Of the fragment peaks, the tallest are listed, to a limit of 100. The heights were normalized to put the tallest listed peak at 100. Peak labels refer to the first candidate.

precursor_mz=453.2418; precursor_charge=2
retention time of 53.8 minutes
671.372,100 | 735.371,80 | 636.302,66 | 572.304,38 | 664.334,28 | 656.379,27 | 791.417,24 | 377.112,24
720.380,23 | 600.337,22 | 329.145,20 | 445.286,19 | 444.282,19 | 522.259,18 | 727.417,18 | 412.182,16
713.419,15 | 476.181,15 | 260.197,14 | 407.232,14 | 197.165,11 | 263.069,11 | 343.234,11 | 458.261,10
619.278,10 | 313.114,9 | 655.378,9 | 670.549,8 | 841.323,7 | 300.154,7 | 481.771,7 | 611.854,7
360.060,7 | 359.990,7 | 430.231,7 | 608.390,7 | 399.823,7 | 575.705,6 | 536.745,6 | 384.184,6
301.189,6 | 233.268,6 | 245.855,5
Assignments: 260.20 y2, 329.15 internal VND, 343.23 y3-CH4SO, 377.11 internal NDM(+15.99), 407.23 y3, 458.26 y4-CH4SO, 476.18 internal VNDM(+15.99), 522.26 y4, 572.30 y5-CH4SO, 619.28 y5-NH3, 636.30 y5, 671.37 y6-CH4SO, 735.37 y6
Best match: AVVNDM(+15.99)IK [0.99]
Monoisotopic mass: 904.4688 Da
Mass error: +0.3 ppm
Matched intensity: 54%
Cleavages seen: 5 of 7
From protein: ATP synthase subunit b (atpF, Q8KGE9)
Precursor neutral mass: 904.469 Da

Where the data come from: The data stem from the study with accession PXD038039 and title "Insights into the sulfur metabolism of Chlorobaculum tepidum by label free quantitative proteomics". Taxonomy: Chlorobaculum tepidum TLS. Sample conditions: material: whole cell lysate; time: 40 hours post incubation. The digesting enzyme was trypsin. How were the ions fragmented? By HCD.